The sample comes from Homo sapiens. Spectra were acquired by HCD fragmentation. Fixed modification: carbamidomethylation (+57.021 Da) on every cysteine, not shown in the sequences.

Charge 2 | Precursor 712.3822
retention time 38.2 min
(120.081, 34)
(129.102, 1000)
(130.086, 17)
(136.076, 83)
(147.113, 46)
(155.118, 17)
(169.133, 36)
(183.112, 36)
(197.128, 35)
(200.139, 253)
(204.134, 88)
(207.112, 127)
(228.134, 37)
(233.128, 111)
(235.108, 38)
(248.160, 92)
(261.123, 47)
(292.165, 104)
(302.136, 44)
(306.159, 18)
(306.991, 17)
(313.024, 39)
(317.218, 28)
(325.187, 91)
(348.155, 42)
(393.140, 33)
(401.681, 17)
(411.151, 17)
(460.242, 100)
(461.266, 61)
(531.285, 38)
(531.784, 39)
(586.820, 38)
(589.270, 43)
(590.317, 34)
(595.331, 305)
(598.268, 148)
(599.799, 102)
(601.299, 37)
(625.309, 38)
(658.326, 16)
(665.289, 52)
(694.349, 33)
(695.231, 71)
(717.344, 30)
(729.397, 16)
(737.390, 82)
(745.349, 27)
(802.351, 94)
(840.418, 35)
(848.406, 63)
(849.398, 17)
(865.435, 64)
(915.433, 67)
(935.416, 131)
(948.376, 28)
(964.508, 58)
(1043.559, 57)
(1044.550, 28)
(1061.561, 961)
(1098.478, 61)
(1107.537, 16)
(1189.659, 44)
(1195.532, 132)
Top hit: AYKPVQFEGSLGK (prob. 0.99)
Monoisotopic mass: 1422.7507 Da | Error: -0.6 ppm | Bonds covered: 8 of 12
Labelled peaks: 129.10 (y1-H2O), 1061.56 (y10), 595.33 (y11^2), 200.14 (internal VQ-CO), 207.11 (a2), 292.17 (internal YK), 325.19 (internal PVQ), 204.13 (y2), 136.08 (immonium Y), 865.44 (y8), 848.41 (y8-NH3), 964.51 (y9), 1043.56 (y10-H2O), 147.11 (y1), 1189.66 (y11), 531.78 (y10^2 M+1), 235.11 (b2), 531.29 (y10^2), 586.82 (y11-NH3^2), 228.13 (internal VQ), 601.30 (internal PVQFE), 169.13 (internal PV-CO), 197.13 (internal PV), 120.08 (immonium F), 590.32 (y6), 317.22 (y3), 130.09 (y1-NH3), 1107.54 (b10)